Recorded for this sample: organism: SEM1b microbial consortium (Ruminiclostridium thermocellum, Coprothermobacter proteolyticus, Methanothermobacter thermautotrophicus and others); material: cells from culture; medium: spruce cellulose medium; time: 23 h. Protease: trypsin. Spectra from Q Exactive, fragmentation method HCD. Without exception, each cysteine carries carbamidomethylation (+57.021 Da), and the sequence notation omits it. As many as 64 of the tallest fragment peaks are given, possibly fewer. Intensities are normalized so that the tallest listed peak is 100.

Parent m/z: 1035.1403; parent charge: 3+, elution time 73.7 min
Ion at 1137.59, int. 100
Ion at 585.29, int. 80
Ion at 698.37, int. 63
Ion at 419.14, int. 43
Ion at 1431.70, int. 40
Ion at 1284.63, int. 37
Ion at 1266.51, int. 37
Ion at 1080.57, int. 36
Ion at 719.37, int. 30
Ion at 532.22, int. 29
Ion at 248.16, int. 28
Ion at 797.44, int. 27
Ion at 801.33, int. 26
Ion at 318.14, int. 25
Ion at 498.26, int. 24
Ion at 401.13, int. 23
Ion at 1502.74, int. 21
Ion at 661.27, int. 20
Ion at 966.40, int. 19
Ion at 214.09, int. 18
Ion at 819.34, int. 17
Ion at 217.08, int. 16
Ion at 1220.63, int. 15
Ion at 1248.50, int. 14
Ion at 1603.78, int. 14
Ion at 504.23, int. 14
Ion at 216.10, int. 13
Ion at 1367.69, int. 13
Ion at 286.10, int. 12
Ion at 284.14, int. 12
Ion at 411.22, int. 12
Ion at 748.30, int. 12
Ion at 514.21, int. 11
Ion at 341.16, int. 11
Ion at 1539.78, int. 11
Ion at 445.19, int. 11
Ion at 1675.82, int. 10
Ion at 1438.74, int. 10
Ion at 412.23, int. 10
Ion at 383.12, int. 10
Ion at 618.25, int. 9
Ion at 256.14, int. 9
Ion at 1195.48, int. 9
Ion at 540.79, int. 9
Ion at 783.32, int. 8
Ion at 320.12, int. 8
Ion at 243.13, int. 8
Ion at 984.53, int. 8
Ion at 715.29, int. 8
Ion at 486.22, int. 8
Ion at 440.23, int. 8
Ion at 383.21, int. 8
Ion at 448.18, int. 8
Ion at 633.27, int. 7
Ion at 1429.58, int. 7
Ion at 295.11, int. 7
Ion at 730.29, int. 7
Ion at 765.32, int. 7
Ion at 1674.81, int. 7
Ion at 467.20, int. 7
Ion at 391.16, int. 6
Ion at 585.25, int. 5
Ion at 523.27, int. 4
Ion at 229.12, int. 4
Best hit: N(+0.98)TSDIESAFGDGAYATAFM(+15.99)GPWVISSYTK (98%)
Molecular formula: C139H199N31O48S
Monoisotopic mass: 3102.3804 Da
Mass error: +6.0 ppm
Intensity explained: 83%
Bond coverage: 22 of 28
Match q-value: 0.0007
Protein match: Extracellular solute-binding protein family 1 (Cthe_1020, A3DE73)
Residues: 275-303
Measured neutral mass: 3102.399 Da
Order not shown by the fragments: N1-T2, S3-D4, G10-G12, P21-W22, T28-K29
What each peak is: 248.16 is y(2), 411.22 is y(3), 498.26 is y(4), 585.29 is y(5), 698.37 is y(6), 797.44 is y(7), 1080.57 is y(9), 540.79 is y(9)^2+, 1137.59 is y(10), 1284.63 is y(11), 1431.70 is y(12), 1502.74 is y(13), 1603.78 is y(14), 1674.81 is y(15), 217.08 is b(2), 419.14 is b(4), 532.22 is b(5), 661.27 is b(6), 748.30 is b(7), 819.34 is b(8), 966.40 is b(9), 1195.48 is b(12), 1266.51 is b(13), 1429.58 is b(14), 284.14 is y(5)-H2O^2+, 1220.63 is y(11)-CH4SO, 1438.74 is y(13)-CH4SO, 1539.78 is y(14)-CH4SO, 286.10 is b(3)-H2O, 401.13 is b(4)-H2O, 514.21 is b(5)-H2O, 730.29 is b(7)-H2O, 801.33 is b(8)-H2O, 1248.50 is b(13)-H2O, 504.23 is a(5), 633.27 is a(6), 229.12 is int DI, 243.13 is int IE, 295.11 is int FM(+15.99), 320.12 is int FGD, 341.16 is int GPW, 383.21 is int PWV, 391.16 is int AFGD, 440.23 is int GPWV, 445.19 is int SDIE, 467.20 is int TAFM(+15.99), 1675.82 is y(15) M+1